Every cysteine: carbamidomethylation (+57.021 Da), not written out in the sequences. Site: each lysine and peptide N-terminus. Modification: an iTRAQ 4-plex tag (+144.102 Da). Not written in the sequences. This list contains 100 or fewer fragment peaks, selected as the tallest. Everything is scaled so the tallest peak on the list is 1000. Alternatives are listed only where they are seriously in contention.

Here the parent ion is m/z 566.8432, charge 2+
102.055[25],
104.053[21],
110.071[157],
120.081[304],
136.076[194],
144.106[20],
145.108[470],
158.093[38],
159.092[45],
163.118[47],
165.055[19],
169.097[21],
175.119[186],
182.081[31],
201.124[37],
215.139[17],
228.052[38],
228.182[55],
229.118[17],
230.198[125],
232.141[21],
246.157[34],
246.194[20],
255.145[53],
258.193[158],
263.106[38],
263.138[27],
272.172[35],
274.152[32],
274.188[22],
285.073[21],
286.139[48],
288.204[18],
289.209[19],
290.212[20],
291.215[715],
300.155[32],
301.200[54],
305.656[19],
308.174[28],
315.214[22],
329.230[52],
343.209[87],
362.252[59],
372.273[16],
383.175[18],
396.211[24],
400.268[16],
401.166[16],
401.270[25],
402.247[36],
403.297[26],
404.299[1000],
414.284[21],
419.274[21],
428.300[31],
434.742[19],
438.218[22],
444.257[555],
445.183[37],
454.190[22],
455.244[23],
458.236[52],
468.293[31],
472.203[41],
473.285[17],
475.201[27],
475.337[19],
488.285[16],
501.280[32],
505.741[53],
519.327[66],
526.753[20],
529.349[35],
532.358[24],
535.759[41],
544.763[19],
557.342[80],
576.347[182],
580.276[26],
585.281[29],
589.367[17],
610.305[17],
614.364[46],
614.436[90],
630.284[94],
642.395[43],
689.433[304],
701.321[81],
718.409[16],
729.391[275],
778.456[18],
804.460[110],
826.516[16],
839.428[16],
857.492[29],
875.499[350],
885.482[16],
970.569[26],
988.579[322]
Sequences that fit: {"IADLGDIK": "confident, 99%"}
Mods: only the fixed ones; Monoisotopic mass: 1131.6743 Da; Explained intensity: 58%; Bonds covered: 7 of 7; From protein: Disintegrin and metalloproteinase domain-containing protein 24 (Adam24, Q9R160); Location: 602-609; Measured neutral mass: 1131.672 Da
Fragment annotation:
145.108: tag ion
201.124: int. DL-CO
229.118: int. DL
230.198: a1+
258.193: b1+
274.188: y1-NH3+
286.139: int. DLG
291.215: y1+
300.155: int. ADL
329.230: b2+
401.166: int. DLGD
404.299: y2+
444.257: b3+
519.327: y3+
529.349: a4+
557.342: b4+
576.347: y4+
614.364: b5+
689.433: y5+
729.391: b6+
804.460: y6+
857.492: y7-H2O+
875.499: y7+

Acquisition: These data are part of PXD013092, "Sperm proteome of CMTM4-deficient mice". Sample origin: Mus musculus. Sample details: material: sperm; itraq mix: Cmtm4 knockout and wild type. For digestion, trypsin was used. Which instrument? Q Exactive.